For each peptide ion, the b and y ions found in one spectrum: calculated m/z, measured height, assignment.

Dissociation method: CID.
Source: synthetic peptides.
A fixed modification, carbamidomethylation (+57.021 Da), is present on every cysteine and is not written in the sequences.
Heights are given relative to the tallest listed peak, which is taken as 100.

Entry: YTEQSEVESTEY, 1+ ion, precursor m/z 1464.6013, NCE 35
1) 412.1714  1 <y3>
2) 499.2035  1 <y4>
3) 522.2195  7 <b4>
4) 609.2515  5 <b5>
5) 628.2460  2 <y5>
6) 727.3145  7 <y6>
7) 738.2941  13 <b6>
8) 837.3625  39 <b7>
9) 856.3571  3 <y7>
10) 943.3891  5 <y8>
11) 966.4051  58 <b8>
12) 1053.4371  30 <b9>
13) 1071.4476  8 <y9>
14) 1154.4847  32 <b10>
15) 1200.4902  6 <y10>
16) 1283.5273  100 <b11>
17) 1301.5380  1 <y11>

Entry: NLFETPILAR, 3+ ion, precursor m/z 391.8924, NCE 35
1) 123.5817  1 <y2 2+>
2) 175.1190  1 <y1>
3) 180.1237  1 <y3 2+>
4) 228.1343  1 <b2>
5) 246.1561  1 <y2>
6) 285.1921  1 <y5 2+>
7) 335.7159  1 <y6 2+>
8) 359.2401  5 <y3>
9) 375.2027  1 <b3>
10) 400.2372  1 <y7 2+>
11) 472.3242  100 <y4>
12) 504.2453  5 <b4>
13) 530.3135  3 <y9 2+>
14) 569.3770  1 <y5>
15) 605.2930  1 <b5>
16) 670.4246  1 <y6>
17) 702.3457  1 <b6>
18) 799.4672  1 <y7>
19) 815.4298  1 <b7>
20) 928.5139  1 <b8>
21) 946.5356  1 <y8>

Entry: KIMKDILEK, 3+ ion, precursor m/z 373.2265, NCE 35
1) 147.1128  12 <y1>
2) 187.1170  1 <b3 2+>
3) 195.1234  1 <y3 2+>
4) 242.1863  2 <b2>
5) 251.1645  1 <b4 2+>
6) 251.6654  4 <y4 2+>
7) 276.1554  5 <y2>
8) 308.6780  16 <b5 2+>
9) 309.1789  16 <y5 2+>
10) 365.2200  6 <b6 2+>
11) 373.2263  1 <y6 2+>
12) 373.2268  1 <b3>
13) 389.2395  34 <y3>
14) 421.7621  3 <b7 2+>
15) 438.7466  31 <y7 2+>
16) 495.2886  100 <y8 2+>
17) 501.3217  8 <b4>
18) 502.3235  23 <y4>
19) 616.3487  1 <b5>
20) 617.3505  12 <y5>
21) 729.4327  1 <b6>
22) 745.4454  6 <y6>
23) 842.5168  1 <b7>
24) 876.4859  1 <y7>

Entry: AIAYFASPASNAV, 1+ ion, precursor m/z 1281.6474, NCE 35
1) 390.1983  1 <y4>
2) 419.2289  1 <b4>
3) 558.2882  44 <y6>
4) 566.2973  1 <b5>
5) 637.3344  3 <b6>
6) 645.3203  22 <y7>
7) 716.3574  6 <y8>
8) 724.3665  10 <b7>
9) 821.4192  3 <b8>
10) 863.4258  10 <y9>
11) 892.4564  15 <b9>
12) 979.4883  13 <b10>
13) 1026.4891  14 <y10>
14) 1093.5312  20 <b11>
15) 1097.5262  11 <y11>
16) 1164.5684  100 <b12>
17) 1210.6102  1 <y12>